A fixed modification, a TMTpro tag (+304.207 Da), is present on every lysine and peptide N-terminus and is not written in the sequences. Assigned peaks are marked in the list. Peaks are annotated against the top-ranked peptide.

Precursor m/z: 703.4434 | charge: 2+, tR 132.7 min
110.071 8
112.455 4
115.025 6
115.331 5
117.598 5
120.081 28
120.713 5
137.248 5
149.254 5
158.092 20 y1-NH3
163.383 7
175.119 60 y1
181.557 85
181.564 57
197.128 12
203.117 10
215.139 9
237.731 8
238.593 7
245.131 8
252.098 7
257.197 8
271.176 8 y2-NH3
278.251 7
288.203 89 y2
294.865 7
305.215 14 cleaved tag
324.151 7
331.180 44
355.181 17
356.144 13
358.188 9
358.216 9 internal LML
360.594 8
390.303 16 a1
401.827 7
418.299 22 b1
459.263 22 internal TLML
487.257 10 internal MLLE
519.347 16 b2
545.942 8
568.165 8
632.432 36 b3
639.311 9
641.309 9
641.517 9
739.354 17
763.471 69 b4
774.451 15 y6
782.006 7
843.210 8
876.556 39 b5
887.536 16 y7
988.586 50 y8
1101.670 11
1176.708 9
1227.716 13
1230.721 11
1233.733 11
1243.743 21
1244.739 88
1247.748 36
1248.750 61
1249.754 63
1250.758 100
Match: LTLMLLELR
Confidence: firm, 99%
Modified residues: only the fixed ones
Elemental formula: C58[13C]7H117N13[15N]2O16S
Theoretical neutral mass: 1404.8699 Da
Mass error: +1.7 ppm
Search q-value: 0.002
Protein match: Pericentrin (PCNT, O95613)
Taxon: Homo sapiens
Residues the ladder does not order: L6-E7

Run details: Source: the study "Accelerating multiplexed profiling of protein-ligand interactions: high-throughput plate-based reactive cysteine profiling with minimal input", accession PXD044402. The sample comes from Homo sapiens. Experimental condition: strain: HEK293T; material: cell lysate; extract: DBIA-labelled cysteine peptides, streptavidin enrichment. Cleaved with trypsin. The instrument was Orbitrap Eclipse, and the fragmentation method was HCD.